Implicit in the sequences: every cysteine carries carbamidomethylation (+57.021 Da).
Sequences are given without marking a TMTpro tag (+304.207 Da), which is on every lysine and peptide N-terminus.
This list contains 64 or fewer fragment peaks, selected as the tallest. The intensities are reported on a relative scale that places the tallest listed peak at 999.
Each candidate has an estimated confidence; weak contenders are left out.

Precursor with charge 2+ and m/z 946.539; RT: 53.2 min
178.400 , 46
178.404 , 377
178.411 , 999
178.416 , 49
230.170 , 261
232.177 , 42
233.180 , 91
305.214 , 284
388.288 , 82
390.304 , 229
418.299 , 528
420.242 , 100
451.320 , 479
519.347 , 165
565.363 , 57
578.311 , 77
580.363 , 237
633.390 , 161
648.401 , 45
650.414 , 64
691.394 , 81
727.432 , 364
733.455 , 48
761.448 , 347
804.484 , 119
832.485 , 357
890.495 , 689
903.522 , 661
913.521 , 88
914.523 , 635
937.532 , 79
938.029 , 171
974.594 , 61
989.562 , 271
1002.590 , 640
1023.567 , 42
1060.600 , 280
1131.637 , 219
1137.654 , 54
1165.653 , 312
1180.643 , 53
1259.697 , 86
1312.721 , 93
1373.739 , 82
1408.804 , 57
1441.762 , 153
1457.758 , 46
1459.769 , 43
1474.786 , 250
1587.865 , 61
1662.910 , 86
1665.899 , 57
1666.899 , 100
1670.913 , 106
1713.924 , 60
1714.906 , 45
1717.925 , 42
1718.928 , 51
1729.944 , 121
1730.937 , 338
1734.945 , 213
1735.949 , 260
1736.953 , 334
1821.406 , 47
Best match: ITNQAAVYFEK
Estimated confidence: almost certain, 99%
Calculated monoisotopic mass: 1891.0700 Da
Share of listed intensity explained: 58%
Bonds covered: 10 of 10
Protein match: Stress-induced-phosphoprotein 1 (STIP1, P31948)
Taxon: Homo sapiens
Observed mass: 1891.063 Da
Specificity: one end was not made by the enzyme
Labelled peaks: 305.214 is tag ion, 390.304 is a(1), 418.299 is b(1), 451.320 is y(1), 519.347 is b(2), 580.363 is y(2), 633.390 is b(3), 727.432 is y(3), 733.455 is a(4), 761.448 is b(4), 832.485 is b(5), 890.495 is y(4), 903.522 is b(6), 937.532 is p-H2O(2+), 938.029 is p-NH3(2+), 974.594 is a(7), 989.562 is y(5), 1002.590 is b(7), 1060.600 is y(6), 1131.637 is y(7), 1137.654 is a(8), 1165.653 is b(8), 1259.697 is y(8), 1312.721 is b(9), 1373.739 is y(9), 1441.762 is b(10), 1457.758 is y(10)-NH3, 1474.786 is y(10)

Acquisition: Organism: Homo sapiens. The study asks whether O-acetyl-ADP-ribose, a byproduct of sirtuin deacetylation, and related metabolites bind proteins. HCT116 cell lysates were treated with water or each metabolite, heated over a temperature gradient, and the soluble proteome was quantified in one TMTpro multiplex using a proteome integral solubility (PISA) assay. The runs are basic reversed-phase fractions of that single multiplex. Sample details: strain: HCT116; material: cell lysate; extract: soluble fraction after 48-58 °C heat gradient; multiplexed treatments: water control, O-acetyl-ADP-ribose, ADP-ribose, nicotinamide, NAD, AMP (1 mM each). The proteins were cleaved with trypsin. Spectra were recorded on Orbitrap Fusion Lumos using HCD fragmentation.